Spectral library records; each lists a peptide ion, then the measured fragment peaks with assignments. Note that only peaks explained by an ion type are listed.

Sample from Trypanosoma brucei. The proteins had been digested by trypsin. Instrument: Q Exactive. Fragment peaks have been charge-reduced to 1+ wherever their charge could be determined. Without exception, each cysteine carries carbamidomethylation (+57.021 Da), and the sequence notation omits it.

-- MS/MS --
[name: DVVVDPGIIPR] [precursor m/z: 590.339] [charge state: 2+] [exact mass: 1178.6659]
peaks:
peak(175.1196, 14) (y1) / peak(187.1081, 28) (a2) / peak(215.1031, 37) (b2) /
peak(272.1707, 6) (y2) / peak(314.1707, 26) (b3) / peak(652.4160, 100) (y6) /
peak(767.4458, 12) (y7) / peak(866.5119, 10) (y8) / peak(965.5811, 6) (y9)
Estimated confidence: 99%

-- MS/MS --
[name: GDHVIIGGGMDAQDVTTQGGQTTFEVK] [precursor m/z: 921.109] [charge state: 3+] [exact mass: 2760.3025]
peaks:
peak(101.0714, 11) (Q immonium) / peak(110.0717, 7) (H immonium) / peak(129.1026, 11) (y1-H2O) /
peak(130.0865, 10) (y1-NH3) / peak(147.1128, 39) (y1) / peak(230.1142, 14) (int(TQ)) /
peak(244.0940, 12) (int(QD)) / peak(246.1817, 15) (y2) / peak(310.1154, 34) (b3) /
peak(315.1297, 8) (int(DAQ)) / peak(409.1830, 84) (b4) / peak(522.2728, 74) (b5) /
peak(526.7468, 20) (b11^2) / peak(635.3494, 47) (b6) / peak(683.8007, 15) (b14^2) /
peak(724.3814, 30) (y6) / peak(806.4088, 11) (b9) / peak(909.4675, 41) (y8) /
peak(966.4935, 100) (y9) / peak(1052.4757, 12) (b11) / peak(1077.5258, 15) (y10-NH3) /
peak(1094.5328, 16) (y10) / peak(1123.5248, 29) (b12) / peak(1195.5789, 28) (y11) /
peak(1296.6407, 71) (y12)
Estimated confidence: 99%

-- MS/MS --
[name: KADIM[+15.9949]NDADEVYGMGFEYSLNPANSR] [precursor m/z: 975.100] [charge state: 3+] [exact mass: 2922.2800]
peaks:
peak(120.0813, 23) (F immonium) / peak(136.0761, 48) (Y immonium) / peak(175.1195, 17) (y1) /
peak(177.1029, 7) (int(GF-CO)) / peak(205.0978, 6) (int(GF)) / peak(262.1511, 8) (y2) /
peak(277.1172, 8) (int(FE)) / peak(334.1399, 6) (int(GFE)) / peak(376.1947, 8) (y3) /
peak(544.2860, 100) (y5) / peak(641.3034, 7) (y6-NH3) / peak(658.3265, 57) (y6) /
peak(771.4183, 18) (y7) / peak(858.4438, 52) (y8) / peak(1021.5092, 58) (y9) /
peak(1119.4666, 14) (b10) / peak(1150.5449, 24) (y10) / peak(1218.5413, 23) (b11) /
peak(1297.6063, 12) (y11) / peak(1354.6248, 15) (y12)
Estimated confidence: 85%
Not ruled out: KADIMNDADEVYGM[+15.9949]GFEYSLNPANSR 10%

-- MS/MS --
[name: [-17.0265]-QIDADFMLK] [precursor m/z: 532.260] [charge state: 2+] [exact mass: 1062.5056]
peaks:
peak(104.0532, 3) (M immonium) / peak(120.0812, 25) (F immonium) / peak(129.1024, 22) (y1-H2O) /
peak(130.0861, 13) (y1-NH3) / peak(147.1128, 31) (y1) / peak(159.0765, 21) (int(DA-CO)) /
peak(187.0715, 5) (int(DA)) / peak(197.1286, 100) (a2) / peak(225.1238, 20) (b2) /
peak(229.1177, 5) (int(ID)) / peak(260.1963, 29) (y2) / peak(263.1039, 7) (int(DF)) /
peak(302.1002, 14) (int(DAD)) / peak(340.1496, 31) (b3) / peak(391.2394, 14) (y3) /
peak(538.3046, 28) (y4) / peak(653.3371, 30) (y5) / peak(724.3592, 5) (y6) /
peak(839.3895, 30) (y7)
Estimated confidence: 99%